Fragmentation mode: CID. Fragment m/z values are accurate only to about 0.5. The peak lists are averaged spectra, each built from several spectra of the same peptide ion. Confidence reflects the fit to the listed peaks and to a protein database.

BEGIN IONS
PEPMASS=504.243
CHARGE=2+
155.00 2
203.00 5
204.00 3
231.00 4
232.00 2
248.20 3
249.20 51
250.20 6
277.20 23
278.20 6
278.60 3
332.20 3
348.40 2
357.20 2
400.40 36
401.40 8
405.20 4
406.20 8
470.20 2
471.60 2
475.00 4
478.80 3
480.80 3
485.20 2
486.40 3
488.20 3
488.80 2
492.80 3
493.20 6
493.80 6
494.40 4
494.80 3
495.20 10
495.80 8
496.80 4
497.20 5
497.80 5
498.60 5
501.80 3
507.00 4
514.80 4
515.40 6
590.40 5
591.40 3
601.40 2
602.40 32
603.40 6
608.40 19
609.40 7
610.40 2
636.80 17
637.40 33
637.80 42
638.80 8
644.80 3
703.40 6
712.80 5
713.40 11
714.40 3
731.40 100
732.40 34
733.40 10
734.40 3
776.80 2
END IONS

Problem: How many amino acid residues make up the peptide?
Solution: 9 residues long.

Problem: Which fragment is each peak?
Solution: y4 400.40; y5 +D 515.40; y6 +S 602.40; y7 +E 731.40; b2 +YI 277.20; b3 +E 406.20; b4 +S 493.20; b5 +D 608.40; y7-H2O 713.40; b5-H2O 590.40; a2 249.20; prec-H2O(2+) 495.20; y4 M+1 401.40; b5-H2O M+1 591.40; y6 M+1 603.40; b5 M+1 609.40; y7 M+1 732.40

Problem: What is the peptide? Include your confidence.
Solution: YIESDPAGR
Posterior probability: 99%

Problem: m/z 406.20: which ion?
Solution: The peak at m/z 406.20 is assigned to b3, which represents the first 3 residues (YIE), charge 1+.